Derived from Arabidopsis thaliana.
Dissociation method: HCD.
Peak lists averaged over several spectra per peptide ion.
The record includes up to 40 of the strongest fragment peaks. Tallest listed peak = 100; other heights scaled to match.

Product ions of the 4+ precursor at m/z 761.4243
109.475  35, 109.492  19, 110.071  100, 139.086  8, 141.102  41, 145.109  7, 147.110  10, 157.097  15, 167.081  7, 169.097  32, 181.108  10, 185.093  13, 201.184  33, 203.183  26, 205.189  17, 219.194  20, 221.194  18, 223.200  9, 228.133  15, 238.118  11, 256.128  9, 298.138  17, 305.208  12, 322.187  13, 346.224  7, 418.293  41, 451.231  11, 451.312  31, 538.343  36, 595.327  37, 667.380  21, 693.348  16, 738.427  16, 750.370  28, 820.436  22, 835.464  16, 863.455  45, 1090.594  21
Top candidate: [iTRAQ8plex]-IC[Carbamidomethyl]DGILNVLEAHLIPSASPAESK[iTRAQ8plex]
Confidence in the match: 99%
Mods: an iTRAQ 8-plex tag on the N-terminus, carbamidomethylation on C2 and an iTRAQ 8-plex tag on K23 | Elemental formula: C120[13C]14H224N34[15N]2O41S | Backbone bonds with an ion: 11 of 22 | Taxon: Arabidopsis thaliana | Order taken from the database: C2-D3, L6-N7, V8-H12, L13-S18
Peaks accounted for: Imm-H (110.071) | int. PA-28 (141.102) | int. PS-28 (157.097) | int. PS-18 (167.081) | int. PA (169.097) | int. PS (185.093) | int. LN (228.133) | int. PSA-18 (238.118) | int. PSA (256.128) | int. PAE (298.138) | cleaved tag (305.208) | int. AHL (322.187) | b1 (418.293) | int. LEAH (451.231) | y1 (451.312) | y2 (538.343) | y3 (667.380) | b3 (693.348) | y4 (738.427) | b4 (750.370) | b12^2+ (820.436) | y5 (835.464) | b5 (863.455) | b7 (1090.594)